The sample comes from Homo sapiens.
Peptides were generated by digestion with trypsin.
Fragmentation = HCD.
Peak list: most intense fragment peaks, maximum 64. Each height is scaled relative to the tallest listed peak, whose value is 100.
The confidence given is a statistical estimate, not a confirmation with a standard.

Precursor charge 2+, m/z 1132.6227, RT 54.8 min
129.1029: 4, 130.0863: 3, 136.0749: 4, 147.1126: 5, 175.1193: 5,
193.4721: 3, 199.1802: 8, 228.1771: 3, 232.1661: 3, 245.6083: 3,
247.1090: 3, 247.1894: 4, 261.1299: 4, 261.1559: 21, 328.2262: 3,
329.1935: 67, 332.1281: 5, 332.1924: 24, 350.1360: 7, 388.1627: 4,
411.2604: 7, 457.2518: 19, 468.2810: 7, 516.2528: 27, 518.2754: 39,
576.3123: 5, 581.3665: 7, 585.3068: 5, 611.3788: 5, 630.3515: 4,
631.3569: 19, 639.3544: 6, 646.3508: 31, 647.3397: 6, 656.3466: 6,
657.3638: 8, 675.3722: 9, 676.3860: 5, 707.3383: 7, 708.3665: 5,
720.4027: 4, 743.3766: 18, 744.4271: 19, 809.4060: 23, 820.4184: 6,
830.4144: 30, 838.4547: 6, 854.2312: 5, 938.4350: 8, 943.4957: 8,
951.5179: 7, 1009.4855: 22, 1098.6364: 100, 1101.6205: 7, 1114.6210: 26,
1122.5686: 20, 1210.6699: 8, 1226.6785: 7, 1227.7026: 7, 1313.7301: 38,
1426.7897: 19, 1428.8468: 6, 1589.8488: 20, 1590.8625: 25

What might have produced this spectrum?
{"LLTTM[Oxidation]VYLSQPGTVLLWANK": "99%"}

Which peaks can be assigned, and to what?
y1 +K = 147.1126; y2 +N = 261.1559; y3 +A = 332.1924; y4 +W = 518.2754; y5 +L = 631.3569; y6 +L = 744.4271; y10 = 1098.6364; y11 +Q = 1226.6785; y12 +S = 1313.7301; y12++ = 657.3638; y13 +L = 1426.7897; y14 +Y = 1589.8488; b3 +LLT = 328.2262; b5 +TM[Oxidation] = 576.3123; b6 +V = 675.3722; b8 +YL = 951.5179; y1-H2O = 129.1029; y1-NH3 = 130.0863; b4-H2O = 411.2604; b6-CH4SO = 611.3788; b7-H2O = 820.4184; a2 = 199.1802; internal M[Oxidation]V = 247.1090; internal TTM[Oxidation]-H2O = 332.1281; internal TTM[Oxidation] = 350.1360; internal PGTVL = 468.2810; internal PGTVLL = 581.3665; imm(Y) = 136.0749; y14 isotope = 1590.8625